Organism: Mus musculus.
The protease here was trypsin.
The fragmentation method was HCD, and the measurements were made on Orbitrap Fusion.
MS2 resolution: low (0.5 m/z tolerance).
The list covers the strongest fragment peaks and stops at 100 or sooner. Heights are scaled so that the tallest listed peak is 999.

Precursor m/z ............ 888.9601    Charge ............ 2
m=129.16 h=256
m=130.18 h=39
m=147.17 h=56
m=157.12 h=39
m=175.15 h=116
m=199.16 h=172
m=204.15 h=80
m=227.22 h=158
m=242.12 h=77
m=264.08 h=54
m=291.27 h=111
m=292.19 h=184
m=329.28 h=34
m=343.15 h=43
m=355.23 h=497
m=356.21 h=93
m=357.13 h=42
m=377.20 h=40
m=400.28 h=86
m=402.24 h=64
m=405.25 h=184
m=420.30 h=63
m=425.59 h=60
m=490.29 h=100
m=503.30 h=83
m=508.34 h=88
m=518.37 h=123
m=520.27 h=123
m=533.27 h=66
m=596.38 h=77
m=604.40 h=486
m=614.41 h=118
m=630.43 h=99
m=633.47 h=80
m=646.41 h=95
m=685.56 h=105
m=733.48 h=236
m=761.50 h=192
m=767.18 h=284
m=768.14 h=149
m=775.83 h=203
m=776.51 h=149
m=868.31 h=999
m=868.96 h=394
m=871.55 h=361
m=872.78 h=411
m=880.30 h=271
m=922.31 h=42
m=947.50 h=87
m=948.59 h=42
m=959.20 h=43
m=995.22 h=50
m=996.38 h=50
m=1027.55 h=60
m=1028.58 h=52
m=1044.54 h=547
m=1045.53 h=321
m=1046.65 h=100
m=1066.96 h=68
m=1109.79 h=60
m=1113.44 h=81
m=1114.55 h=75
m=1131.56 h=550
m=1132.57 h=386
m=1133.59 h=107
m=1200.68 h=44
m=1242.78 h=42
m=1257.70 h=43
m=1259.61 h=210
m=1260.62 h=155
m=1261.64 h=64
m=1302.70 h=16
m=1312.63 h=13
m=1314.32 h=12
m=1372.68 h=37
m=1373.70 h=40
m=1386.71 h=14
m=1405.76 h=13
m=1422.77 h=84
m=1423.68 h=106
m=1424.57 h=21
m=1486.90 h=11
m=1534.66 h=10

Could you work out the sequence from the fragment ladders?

With m/z 888.9601 and charge 2+, the precursor has a neutral mass of 1775.906 Da.

For the y series, read from the C-terminus and start from water plus a proton (19.018):
y1 147.17: +128.15 = K/Q
y2 204.15: +56.98 = G
y3 291.27: +87.12 = S
y4 405.25: +113.98 = N
y5 520.27: +115.02 = D
y6 633.47: +113.20 = L/I
y? 947.50: +314.03 = a mass that would fit K/Q + W
y? 1044.54: +97.04 = P
y? 1131.56: +87.02 = S
y? 1259.61: +128.05 = K/Q
y? 1422.77: +163.16 = Y
Spacing between the final y ion and MH+: 354.14 = an unread stretch

The b ladder begins at 1.007 (a proton) and is read from the N-terminus:
b2 227.22: +226.21 = a mass that would fit E + P, or L/I + L/I
b3 355.23: +128.01 = K/Q
b4 518.37: +163.14 = Y
b5 646.41: +128.04 = K/Q
b6 733.48: +87.07 = S
b? 1257.70: +524.22 = an unread stretch
b? 1372.68: +114.98 = D
b? 1486.90: +114.22 = N
Remainder from the last b ion to MH+ minus water: 272.00 = an unread stretch

These steps get as far as {226.21}(K/Q)Y(K/Q)SP{314.03}LDNSG(K/Q), leaving the gaps open. I and L are not distinguished.

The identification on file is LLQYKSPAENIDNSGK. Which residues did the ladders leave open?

Gap 226.21 -> LL (226.168)
Gap 314.03 -> AEN (314.123)
The whole peptide comes to 1775.905 Da, against 1775.906 measured.

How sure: 0.99
Matched peaks:
- 129.16: y1-H2O
- 147.17: y1
- 199.16: a2
- 204.15: y2
- 227.22: b2
- 291.27: y3
- 355.23: b3
- 356.21: b3 M+1
- 405.25: y4
- 490.29: a4
- 503.30: y5-NH3
- 518.37: b4
- 520.27: y5
- 630.43: y12^2
- 633.47: y6
- 646.41: b5
- 733.48: b6
- 775.83: y14^2
- 880.30: prec-H2O^2
- 947.50: y9
- 948.59: y9 M+1
- 1027.55: y10-NH3
- 1044.54: y10
- 1045.53: y10 M+1
- 1131.56: y11
- 1132.57: y11 M+1
- 1257.70: b11
- 1259.61: y12
- 1260.62: y12 M+1
- 1372.68: b12
- 1405.76: y13-NH3
- 1422.77: y13
- 1486.90: b13